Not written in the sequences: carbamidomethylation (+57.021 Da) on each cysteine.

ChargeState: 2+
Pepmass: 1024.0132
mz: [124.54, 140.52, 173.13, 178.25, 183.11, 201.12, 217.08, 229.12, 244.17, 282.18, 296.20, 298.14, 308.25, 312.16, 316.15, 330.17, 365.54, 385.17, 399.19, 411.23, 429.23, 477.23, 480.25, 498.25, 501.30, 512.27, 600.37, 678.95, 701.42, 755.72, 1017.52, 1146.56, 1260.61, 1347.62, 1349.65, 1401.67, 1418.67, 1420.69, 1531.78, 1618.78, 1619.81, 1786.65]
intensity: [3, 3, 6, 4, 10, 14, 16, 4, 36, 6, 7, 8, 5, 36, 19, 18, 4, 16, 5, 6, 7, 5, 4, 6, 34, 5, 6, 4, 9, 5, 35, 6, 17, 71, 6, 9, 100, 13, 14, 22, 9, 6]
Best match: LSEVSIASNESNDTVGSLPK
Assignment confidence: confident
Not ruled out: none close
Theoretical neutral mass: 2046.0117 Da
Mass error: +0.1 ppm
Bond coverage: 13 of 19
Protein: Phosphatidylinositol 4-phosphate 3-kinase C2 domain-containing subunit alpha isoform X1 (LOC113507614, A0A7E5X1F8)
Protein positions: 308-327
Protein's organism: Trichoplusia ni
Observed mass: 2046.012 Da
Stretches of unproven order: L1-S2, S11-D13, G16-L18, P19-K20
Ions assigned:
173.13	a2
183.11	b2-H2O
201.12	b2
217.08	internal-SE
229.12	internal-EV
244.17	y2
298.14	internal-SEV-H2O
312.16	b3-H2O
316.15	internal-SEV
330.17	b3
411.23	b4-H2O
429.23	b4
498.25	b5-H2O
501.30	y5
600.37	y6
701.42	y7
1017.52	y10
1146.56	y11
1260.61	y12
1347.62	y13
1401.67	y14-NH3
1418.67	y14
1531.78	y15
1618.78	y16

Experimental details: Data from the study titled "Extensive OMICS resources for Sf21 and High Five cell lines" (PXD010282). The study's record names Spodoptera frugiperda and Trichoplusia ni. Conditions of this sample: strain: High Five; material: cells; extract: tryptic peptides, high pH reversed-phase prefractionated; method: MaxQuant Andromeda peak list, HCD FTMS. The protease used was trypsin. Charge deconvolution was applied to those fragments whose charge was readable.